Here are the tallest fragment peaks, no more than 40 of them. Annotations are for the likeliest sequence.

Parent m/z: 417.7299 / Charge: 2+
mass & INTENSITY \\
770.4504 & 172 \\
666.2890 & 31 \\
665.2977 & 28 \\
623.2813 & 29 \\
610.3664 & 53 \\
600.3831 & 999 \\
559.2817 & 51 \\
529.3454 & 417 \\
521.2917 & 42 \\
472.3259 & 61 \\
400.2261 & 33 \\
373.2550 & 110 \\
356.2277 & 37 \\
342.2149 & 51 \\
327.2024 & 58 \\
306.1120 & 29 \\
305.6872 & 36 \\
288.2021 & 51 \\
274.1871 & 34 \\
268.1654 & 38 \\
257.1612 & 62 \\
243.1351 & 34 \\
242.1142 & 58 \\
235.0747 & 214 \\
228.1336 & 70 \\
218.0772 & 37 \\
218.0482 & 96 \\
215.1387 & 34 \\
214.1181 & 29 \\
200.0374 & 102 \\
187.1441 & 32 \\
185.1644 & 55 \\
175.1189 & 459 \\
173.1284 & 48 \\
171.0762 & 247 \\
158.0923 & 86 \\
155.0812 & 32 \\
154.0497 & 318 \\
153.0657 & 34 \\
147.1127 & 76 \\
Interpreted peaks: 158.0923 -> y1-NH3; 171.0762 -> b2-CH4SO; 175.1189 -> y1; 228.1336 -> int. AGV; 235.0747 -> b2; 242.1142 -> b3-CH4SO; 257.1612 -> y2-NH3; 274.1871 -> y2; 306.1120 -> b3; 327.2024 -> int. AGVV; 356.2277 -> y3-NH3; 373.2550 -> y3; 472.3259 -> y4; 529.3454 -> y5; 600.3831 -> y6
Top candidate: SM(ox)AGVVVR
P(correct): 99%
Mods: oxidation on M2
Calculated monoisotopic mass: 833.4429 Da
Error: +2.8 ppm
Bonds covered: 6 of 7
Protein's organism: Homo sapiens
Observed mass: 833.445 Da
Order not fixed by the main ion series: S1-M2

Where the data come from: Sample origin: Homo sapiens. The study tests a T2A self-cleaving peptide and a non-cleavable mutant as matched controls for TurboID proximity labeling, so that the protein of interest is present in both experimental and control setups. It is applied to find interactors of the glucocorticoid receptor and the SARS-CoV-2 nucleocapsid and NSP7 proteins in doxycycline-inducible human cells. Sample details: material: cells; extract: streptavidin pull-down of biotinylated proteins. Protease: trypsin. Acquisition instrument: Q Exactive HF. These are deconvoluted peaks, so an ion of higher charge, the precursor included, can appear at its 1+ m/z.